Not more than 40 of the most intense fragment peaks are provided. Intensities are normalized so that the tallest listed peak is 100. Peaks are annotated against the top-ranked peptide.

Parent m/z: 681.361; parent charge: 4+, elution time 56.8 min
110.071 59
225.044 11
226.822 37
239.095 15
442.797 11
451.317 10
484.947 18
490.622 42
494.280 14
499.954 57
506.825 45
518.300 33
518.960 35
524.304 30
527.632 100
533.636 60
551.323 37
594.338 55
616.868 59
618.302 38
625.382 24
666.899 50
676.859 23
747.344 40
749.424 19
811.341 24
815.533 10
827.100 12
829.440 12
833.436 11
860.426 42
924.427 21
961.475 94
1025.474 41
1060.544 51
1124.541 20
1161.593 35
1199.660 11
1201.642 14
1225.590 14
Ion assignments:
- 811.341: y7
- 924.427: y8
- 1025.474: y9
- 1124.541: y10
- 1225.590: y11
- 442.797: b2^2
- 506.825: b3^2
- 616.868: b5^2
- 749.424: b7^2
- 499.954: b7^3
- 533.636: b8^3
- 618.302: y6-CH4SO
- 747.344: y7-CH4SO
- 860.426: y8-CH4SO
- 961.475: y9-CH4SO
- 1060.544: y10-CH4SO
- 1161.593: y11-CH4SO
- 676.859: p-H2O^4
- 110.071: H immonium
Best hit: (+304.21)-K(+304.21)FQYGQHTVTLETGMM(+15.99)AR
Estimated probability: 50%
Runners-up: (+304.21)-K(+304.21)FQYGQHTVTLETGM(+15.99)MAR (prob. 35%)
Localization is not certain.

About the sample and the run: Peptides were generated by digestion with trypsin. The mass spectrometer used for acquisition was Orbitrap Fusion Lumos.